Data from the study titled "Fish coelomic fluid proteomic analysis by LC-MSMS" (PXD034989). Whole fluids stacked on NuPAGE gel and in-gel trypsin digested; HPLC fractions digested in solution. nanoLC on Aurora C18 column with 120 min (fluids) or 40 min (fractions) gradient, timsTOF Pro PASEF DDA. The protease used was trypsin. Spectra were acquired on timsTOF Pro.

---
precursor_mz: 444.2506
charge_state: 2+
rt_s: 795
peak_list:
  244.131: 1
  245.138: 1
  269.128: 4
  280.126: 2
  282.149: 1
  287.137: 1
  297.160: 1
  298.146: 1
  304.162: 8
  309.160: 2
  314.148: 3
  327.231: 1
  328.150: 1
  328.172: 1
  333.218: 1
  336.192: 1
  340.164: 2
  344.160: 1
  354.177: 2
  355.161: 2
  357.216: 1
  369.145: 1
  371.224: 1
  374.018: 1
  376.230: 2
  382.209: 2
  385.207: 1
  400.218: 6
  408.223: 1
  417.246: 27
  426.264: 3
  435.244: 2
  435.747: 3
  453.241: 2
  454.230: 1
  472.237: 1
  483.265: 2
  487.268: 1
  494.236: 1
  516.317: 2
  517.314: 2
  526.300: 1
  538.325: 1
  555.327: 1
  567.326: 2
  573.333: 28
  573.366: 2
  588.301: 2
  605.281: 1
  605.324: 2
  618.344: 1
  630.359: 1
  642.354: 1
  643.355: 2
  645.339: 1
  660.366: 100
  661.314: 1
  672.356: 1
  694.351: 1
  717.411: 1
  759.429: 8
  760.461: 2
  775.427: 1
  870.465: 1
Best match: QVSGVIER
Estimated confidence: 99%
Modifications: none
Formula: C37H66N12O13
Precursor error: -0.7 ppm
Bonds covered: 6 of 7
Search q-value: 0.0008
Observed mass: 886.487 Da
Residues the ladder does not order: E7-R8
Marked peaks:
  244.13 internal VSG
  287.14 y2-NH3+
  297.16 b3-H2O+
  304.16 y2+
  354.18 b4-H2O+
  355.16 b4-NH3+
  371.22 y7-H2O++
  400.22 y3-NH3+
  417.25 y3+
  435.24 precursor-H2O++
  453.24 b5-H2O+
  454.23 b5-NH3+
  516.32 y4+
  555.33 y5-H2O+
  573.33 y5+
  642.35 y6-H2O+
  660.37 y6+
  759.43 y7+